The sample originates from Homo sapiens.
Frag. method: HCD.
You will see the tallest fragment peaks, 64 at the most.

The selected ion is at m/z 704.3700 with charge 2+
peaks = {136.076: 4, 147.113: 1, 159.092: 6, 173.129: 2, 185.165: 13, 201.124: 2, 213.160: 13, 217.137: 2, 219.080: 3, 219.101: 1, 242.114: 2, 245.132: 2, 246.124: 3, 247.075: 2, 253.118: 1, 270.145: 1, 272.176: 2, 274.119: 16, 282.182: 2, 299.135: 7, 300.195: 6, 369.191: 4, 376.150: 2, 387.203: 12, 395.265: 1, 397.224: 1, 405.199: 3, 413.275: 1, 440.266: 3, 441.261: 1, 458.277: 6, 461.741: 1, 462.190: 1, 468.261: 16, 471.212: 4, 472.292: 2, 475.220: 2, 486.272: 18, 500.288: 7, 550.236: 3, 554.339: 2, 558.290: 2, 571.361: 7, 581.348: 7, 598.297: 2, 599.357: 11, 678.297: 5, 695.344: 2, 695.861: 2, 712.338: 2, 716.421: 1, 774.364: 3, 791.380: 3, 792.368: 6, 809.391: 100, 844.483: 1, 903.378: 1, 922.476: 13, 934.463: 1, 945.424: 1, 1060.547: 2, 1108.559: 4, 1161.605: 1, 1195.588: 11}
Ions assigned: y(3) = 397.224 | y(6) = 712.338 | y(7) = 809.391 | y(7)(2+) = 405.199 | y(8) = 922.476 | y(8)(2+) = 461.741 | y(9) = 1108.559 | y(10) = 1195.588 | y(10)(2+) = 598.297 | b(2) = 213.160 | b(3) = 300.195 | b(4) = 486.272 | b(5) = 599.357 | y(7)-18 = 791.380 | y(7)-17 = 792.368 | b(3)-18 = 282.182 | b(4)-18 = 468.261 | b(5)-18 = 581.348 | a(2) = 185.165 | a(4) = 458.277 | a(5) = 571.361 | precursor-17(2+) = 695.861 | internal LS-28 = 173.129 | internal LS = 201.124 | internal SW-28 = 246.124 | internal SW = 274.119 | internal PSN = 299.135 | internal LSW-18 = 369.191 | internal LSW = 387.203 | internal LSWI = 500.288 | internal PSNNH = 550.236 | internal PSNNHQ = 678.297 | W immonium = 159.092
Likeliest peptide: VLSWIPSNNHQL (prob. 90%)
Modifications: none | Chemical formula: C64H98N18O18 | Monoisotopic mass: 1406.7306 Da | Explained intensity: 84% | Observed mass: 1406.725 Da